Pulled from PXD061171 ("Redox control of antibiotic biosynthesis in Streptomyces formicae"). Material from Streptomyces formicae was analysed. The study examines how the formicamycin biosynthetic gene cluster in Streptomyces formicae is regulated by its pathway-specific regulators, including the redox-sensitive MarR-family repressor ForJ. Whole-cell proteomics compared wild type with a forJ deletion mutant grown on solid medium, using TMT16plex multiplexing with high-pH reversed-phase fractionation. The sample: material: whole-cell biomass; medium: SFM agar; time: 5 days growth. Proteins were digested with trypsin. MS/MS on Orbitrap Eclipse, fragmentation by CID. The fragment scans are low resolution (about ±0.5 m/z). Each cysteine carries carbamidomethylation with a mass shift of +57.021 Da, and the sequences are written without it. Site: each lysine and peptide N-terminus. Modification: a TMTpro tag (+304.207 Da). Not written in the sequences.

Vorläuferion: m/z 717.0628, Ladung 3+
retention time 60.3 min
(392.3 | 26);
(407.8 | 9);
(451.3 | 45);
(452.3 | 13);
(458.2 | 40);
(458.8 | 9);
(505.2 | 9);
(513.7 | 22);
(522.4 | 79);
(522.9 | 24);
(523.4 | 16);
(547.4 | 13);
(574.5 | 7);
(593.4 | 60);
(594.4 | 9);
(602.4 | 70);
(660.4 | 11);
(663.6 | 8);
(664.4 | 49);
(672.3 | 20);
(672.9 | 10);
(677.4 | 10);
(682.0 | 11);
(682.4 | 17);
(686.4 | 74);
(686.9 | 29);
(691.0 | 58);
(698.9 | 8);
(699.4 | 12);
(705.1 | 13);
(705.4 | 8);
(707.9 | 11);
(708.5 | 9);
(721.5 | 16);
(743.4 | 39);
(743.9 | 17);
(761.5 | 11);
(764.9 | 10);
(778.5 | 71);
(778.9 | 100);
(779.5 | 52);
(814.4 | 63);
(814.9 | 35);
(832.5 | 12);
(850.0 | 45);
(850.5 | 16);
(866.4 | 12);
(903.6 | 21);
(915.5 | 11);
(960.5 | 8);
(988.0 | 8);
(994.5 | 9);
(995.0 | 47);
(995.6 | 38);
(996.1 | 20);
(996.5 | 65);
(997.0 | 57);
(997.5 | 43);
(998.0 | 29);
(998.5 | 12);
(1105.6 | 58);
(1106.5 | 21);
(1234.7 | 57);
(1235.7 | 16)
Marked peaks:
y1 451.3
y1+i 452.3
y2 522.4
y8^2 522.9
b2 547.4
y3 593.4
y3+i 594.4
b3 660.4
y4 664.4
b10-H2O^2 677.4
b10^2 686.4
y5 721.5
b12^2 or b4-H2O 743.4
b4 761.5
y6 778.5
b13^2 778.9
b14^2 814.4
b5 832.5
b15^2 850.0
y15^2 866.4
b6 903.6
y7 915.5
b8 1105.6
b8+i 1106.5
b9 1234.7
b9+i 1235.7
Interpretation: LELTAASDEHGGAAAK
Match confidence: 0.99
Error: -0.3 ppm | Intensity explained: 51% | Backbone bonds with an ion: 14 of 15 | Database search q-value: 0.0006 | Source protein: Conserved membrane protein in copper uptake, YcnI (KY5_3980, A0A291QBQ3) | Position in protein: 174-189